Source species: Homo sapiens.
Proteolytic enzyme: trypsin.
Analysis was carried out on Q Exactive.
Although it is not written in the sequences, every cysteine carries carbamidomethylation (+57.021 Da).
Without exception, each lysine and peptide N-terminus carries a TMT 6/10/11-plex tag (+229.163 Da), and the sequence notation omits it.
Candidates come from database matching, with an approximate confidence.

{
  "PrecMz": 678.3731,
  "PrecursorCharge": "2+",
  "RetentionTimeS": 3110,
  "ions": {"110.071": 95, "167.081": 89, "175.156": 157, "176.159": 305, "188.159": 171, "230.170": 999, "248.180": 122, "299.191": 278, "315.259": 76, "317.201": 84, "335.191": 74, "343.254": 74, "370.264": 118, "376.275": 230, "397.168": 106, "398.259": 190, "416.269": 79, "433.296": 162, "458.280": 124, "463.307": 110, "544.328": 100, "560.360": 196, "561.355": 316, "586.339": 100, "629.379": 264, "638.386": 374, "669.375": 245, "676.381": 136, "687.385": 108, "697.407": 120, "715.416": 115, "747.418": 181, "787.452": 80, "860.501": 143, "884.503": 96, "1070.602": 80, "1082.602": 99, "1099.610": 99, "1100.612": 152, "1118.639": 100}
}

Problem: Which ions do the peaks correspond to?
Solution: {"230.170": "whole tag", "376.275": "y1", "397.168": "b1", "398.259": "b2-H3PO4", "416.269": "y2-NH3", "433.296": "y2", "544.328": "y3-NH3", "561.355": "y3", "629.379": "prec-H3PO4(2+)", "676.381": "y4", "697.407": "b5-H3PO4", "747.418": "y5", "860.501": "y6"}

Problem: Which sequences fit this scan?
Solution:
- S[Phospho]VLADQGK (99%)

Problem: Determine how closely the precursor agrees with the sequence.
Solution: Calculated m/z: 678.3704; error: +3.9 ppm.

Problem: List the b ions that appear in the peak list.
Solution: b1.